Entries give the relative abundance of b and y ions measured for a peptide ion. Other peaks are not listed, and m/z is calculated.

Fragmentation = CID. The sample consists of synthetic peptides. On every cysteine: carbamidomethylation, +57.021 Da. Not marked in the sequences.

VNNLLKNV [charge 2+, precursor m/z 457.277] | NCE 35
[
214.119=19.0 b2
232.129=26.0 y2
237.158=2.0 y4++
293.700=2.0 y5++
328.162=16.0 b3
341.716=17.0 b6++
360.224=37.0 y3
398.737=67.0 b7++
407.743=100.0 y7++
441.246=45.0 b4
473.308=57.0 y4
554.330=44.0 b5
586.392=18.0 y5
682.425=26.0 b6
700.435=41.0 y6
796.468=39.0 b7
814.478=9.0 y7
]

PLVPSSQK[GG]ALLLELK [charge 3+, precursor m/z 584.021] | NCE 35
[
211.144=18.0 b2
260.197=6.0 y2
310.213=18.0 b3
389.239=3.0 y3
400.268=1.0 y7++
407.265=1.0 b4
476.267=4.0 b8++
494.297=3.0 b5
502.324=8.0 y4
511.785=1.0 b9++
521.337=6.0 y8++
568.327=2.0 b10++
615.408=11.0 y5
624.869=2.0 b11++
628.882=2.0 y10++
672.398=2.0 y11++
681.411=2.0 b12++
709.388=4.0 b7
720.925=100.0 y12++
728.492=12.0 y6
745.932=4.0 b13++
770.459=27.0 y13++
799.529=13.0 y7
802.475=2.0 b14++
827.001=6.0 y14++
1041.667=2.0 y8
]

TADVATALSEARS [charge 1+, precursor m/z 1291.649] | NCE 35
[
733.384=2.0 y7
743.393=2.0 b8
834.432=2.0 y8
905.469=4.0 y9
1004.537=100.0 y10
1030.505=1.0 b11
1119.564=11.0 y11
1186.606=17.0 b12
]

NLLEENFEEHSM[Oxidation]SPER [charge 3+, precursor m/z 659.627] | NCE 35
[
228.134=5.0 b2
341.218=6.0 b3
401.214=1.0 y3
470.261=2.0 b4
488.246=1.0 y4
559.233=2.0 y9++
599.304=1.0 b5
628.283=1.0 b10++
632.767=3.0 y10++
689.788=7.0 y11++
745.317=3.0 b12++
754.310=15.0 y12++
818.831=52.0 y13++
875.373=100.0 y14++
]

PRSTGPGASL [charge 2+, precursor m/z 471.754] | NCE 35
[
219.134=41.0 y2
254.161=5.0 b2
290.171=2.0 y3
327.172=6.0 b7++
341.193=2.0 b3
362.690=29.0 b8++
406.206=100.0 b9++
442.241=11.0 b4
444.245=15.0 y5
499.262=17.0 b5
501.267=6.0 y6
596.315=2.0 b6
653.337=8.0 b7
689.346=2.0 y8
724.374=78.0 b8
811.406=9.0 b9
]

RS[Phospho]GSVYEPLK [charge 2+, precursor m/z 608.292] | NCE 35
[
260.197=4.0 y2
324.107=19.0 b2
325.181=2.0 y5++
357.250=100.0 y3
381.128=2.0 b3
430.171=5.0 b7++
468.160=12.0 b4
478.697=7.0 b8++
486.292=12.0 y4
530.242=2.0 y9++
535.239=2.0 b9++
567.229=5.0 b5
649.356=15.0 y5
730.292=13.0 b6
748.424=6.0 y6
835.456=3.0 y7
859.335=66.0 b7
892.477=19.0 y8
1059.476=2.0 y9
1069.471=19.0 b9
]

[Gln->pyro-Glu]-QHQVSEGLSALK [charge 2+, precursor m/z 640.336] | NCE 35
[
249.098=22.0 b2
260.197=3.0 y2
331.234=3.0 y3
359.211=1.0 y7++
377.157=55.0 b3
418.266=13.0 y4
476.225=41.0 b4
516.290=1.0 y10++
531.350=2.0 y5
563.257=7.0 b5
588.372=23.0 y6
692.300=5.0 b6
717.414=16.0 y7
749.321=5.0 b7
804.446=100.0 y8
862.405=8.0 b8
903.515=40.0 y9
949.437=2.0 b9
1020.474=2.0 b10
1031.573=22.0 y10
1133.559=7.0 b11
]

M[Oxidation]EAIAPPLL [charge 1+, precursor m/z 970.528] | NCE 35
[
342.239=3.0 y3
439.292=100.0 y4
510.329=14.0 y5
532.244=3.0 b5
623.413=2.0 y6
629.296=2.0 b6
694.450=2.0 y7
726.349=2.0 b7
839.433=23.0 b8
]

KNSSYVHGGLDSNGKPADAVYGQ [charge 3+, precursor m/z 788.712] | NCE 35
[
367.161=12.0 y3
417.209=1.0 b4
466.230=3.0 y4
522.267=2.0 b10++
537.267=3.0 y5
579.781=11.0 b11++
603.791=4.0 y12++
623.297=2.0 b12++
652.294=3.0 y6
661.305=3.0 y13++
679.341=5.0 b6
680.318=10.0 b13++
708.829=3.0 b14++
717.847=2.0 y14++
723.331=2.0 y7
746.357=4.0 y15++
772.876=15.0 b15++
774.868=3.0 y16++
816.400=7.0 b7
820.384=10.0 y8
821.403=3.0 b16++
843.398=5.0 y17++
856.921=6.0 b17++
873.421=2.0 b8
914.435=13.0 b18++
930.443=2.0 b9
948.479=2.0 y9
949.953=9.0 b19++
974.463=2.0 y19++
999.487=100.0 b20++
1005.500=3.0 y10
1017.979=1.0 y20++
1043.527=3.0 b10
1061.495=6.0 y21++
1081.019=66.0 b21++
1109.530=55.0 b22++
1118.517=23.0 y22++
1119.543=7.0 y11
1158.554=3.0 b11
1206.575=5.0 y12
1321.602=1.0 y13
]

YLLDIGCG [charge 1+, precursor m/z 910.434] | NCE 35
[
277.155=11.0 b2
293.091=6.0 y3
390.239=10.0 b3
406.175=22.0 y4
505.266=100.0 b4
521.202=25.0 y5
618.350=99.0 b5
634.286=38.0 y6
675.371=56.0 b6
747.371=3.0 y7
835.402=89.0 b7
]

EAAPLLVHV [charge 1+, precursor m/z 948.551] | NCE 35
[
354.214=15.0 y3
467.298=12.0 y4
482.261=3.0 b5
580.382=2.0 y5
595.345=27.0 b6
677.434=75.0 y6
694.413=67.0 b7
748.472=21.0 y7
819.509=8.0 y8
831.472=100.0 b8
]

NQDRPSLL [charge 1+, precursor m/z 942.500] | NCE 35
[
358.136=2.0 b3
429.271=11.0 y4
514.237=42.0 b4
585.372=100.0 y5
611.290=2.0 b5
698.322=12.0 b6
700.399=7.0 y6
811.406=39.0 b7
828.457=7.0 y7
]

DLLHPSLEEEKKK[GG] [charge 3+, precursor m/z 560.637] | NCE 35
[
229.118=11.0 b2
259.176=3.0 y3++
261.156=4.0 y1
323.698=3.0 y4++
342.202=2.0 b3
388.719=5.0 b7++
389.251=3.0 y2
452.740=2.0 y6++
453.240=2.0 b8++
479.261=19.0 b4
509.282=2.0 y7++
517.346=6.0 y3
552.798=3.0 y8++
601.325=100.0 y9++
646.388=4.0 y4
669.854=48.0 y10++
710.378=3.0 b12++
726.396=48.0 y11++
775.431=4.0 y5
776.430=3.0 b7
904.473=1.0 y6
905.473=5.0 b8
1034.515=2.0 b9
1104.589=3.0 y8
1163.558=1.0 b10
1201.642=3.0 y9
]